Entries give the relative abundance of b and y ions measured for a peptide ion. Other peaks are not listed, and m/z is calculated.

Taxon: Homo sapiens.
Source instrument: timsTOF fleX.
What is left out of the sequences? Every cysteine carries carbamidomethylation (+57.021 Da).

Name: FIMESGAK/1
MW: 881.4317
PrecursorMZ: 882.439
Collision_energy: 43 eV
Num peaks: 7
275.171 27 y3
362.203 100 y4
521.243 57 b4
608.275 22 b5
622.286 66 y6
735.371 100 y7
736.333 20 b7

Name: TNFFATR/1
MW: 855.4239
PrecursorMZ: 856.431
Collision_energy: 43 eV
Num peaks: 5
216.098 100 b2
347.204 11 y3
510.235 100 b4
641.341 62 y5
755.383 80 y6

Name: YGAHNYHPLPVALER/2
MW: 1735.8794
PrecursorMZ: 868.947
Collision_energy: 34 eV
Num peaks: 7
543.231 80 b5
684.404 81 y6
706.294 46 b6
843.353 53 b7
894.541 100 y8
1053.490 59 b9
1308.706 61 y11

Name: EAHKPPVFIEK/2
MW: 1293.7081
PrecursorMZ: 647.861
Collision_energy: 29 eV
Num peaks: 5
536.308 100 y4
829.482 60 y7
957.577 30 y8
1019.567 73 b9
1094.636 67 y9

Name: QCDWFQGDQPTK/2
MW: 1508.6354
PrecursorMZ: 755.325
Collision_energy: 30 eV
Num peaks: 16
289.096 19 b2
345.213 74 y3
404.123 50 b3
473.272 57 y4
588.299 37 y5
590.203 63 b4
645.320 100 y6
737.271 61 b5
773.379 62 y7
865.330 73 b6
920.447 71 y8
922.351 28 b7
1037.378 23 b8
1106.526 18 y9
1221.553 8 y10
1381.584 47 y11

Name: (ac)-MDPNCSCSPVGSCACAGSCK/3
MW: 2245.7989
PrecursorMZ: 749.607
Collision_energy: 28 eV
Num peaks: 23
289.085 71 b2
457.170 65 y8^2
500.181 69 b4
500.686 28 y9^2
522.234 59 y5
529.197 89 y10^2
627.257 100 y12^2
660.212 28 b5
670.773 94 y13^2
682.265 61 y6
750.789 11 y14^2
753.302 79 y7
794.305 74 y15^2
913.332 55 y8
979.868 60 y18^2
994.306 67 b8
1000.365 11 y9
1037.381 76 y19^2
1057.386 100 y10
1091.359 62 b9
1190.427 38 b10
1247.449 93 b11
1253.507 34 y12

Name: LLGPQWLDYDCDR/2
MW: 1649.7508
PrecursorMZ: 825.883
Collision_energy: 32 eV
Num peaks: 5
509.308 67 b5
728.267 51 y5
843.294 100 y6
956.378 66 y7
1270.516 64 y9

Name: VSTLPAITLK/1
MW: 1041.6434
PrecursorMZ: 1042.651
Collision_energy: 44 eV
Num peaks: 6
361.245 82 y3
642.419 80 y6
682.413 100 b7
783.461 76 b8
856.550 41 y8
896.545 32 b9

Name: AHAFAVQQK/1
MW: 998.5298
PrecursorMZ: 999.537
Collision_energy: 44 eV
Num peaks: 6
280.140 100 b3
573.336 65 y5
597.314 46 b6
720.404 34 y6
725.373 38 b7
853.432 25 b8

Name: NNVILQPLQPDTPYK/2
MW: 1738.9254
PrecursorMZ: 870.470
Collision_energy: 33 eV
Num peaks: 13
328.162 51 b3
407.229 74 y3
441.246 55 b4
554.330 84 b5
682.388 48 b6
720.356 100 y6
848.415 48 y7
892.525 27 b8
1020.584 65 b9
1058.552 85 y9
1186.610 40 y10
1299.694 39 y11
1412.778 43 y12

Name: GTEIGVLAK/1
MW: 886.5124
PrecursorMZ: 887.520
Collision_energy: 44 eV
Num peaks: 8
401.203 100 b4
458.225 96 b5
487.324 60 y5
557.293 79 b6
600.408 45 y6
670.377 50 b7
729.451 78 y7
741.414 38 b8

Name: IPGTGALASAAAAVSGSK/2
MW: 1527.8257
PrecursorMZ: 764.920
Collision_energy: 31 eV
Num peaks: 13
548.304 53 y6
610.356 99 b7
619.341 10 y7
681.393 59 b8
690.378 100 y8
761.415 89 y9
839.462 70 b10
848.447 48 y10
919.484 38 y11
1160.627 63 y14
1261.675 24 y15
1318.696 46 y16
1382.727 36 b17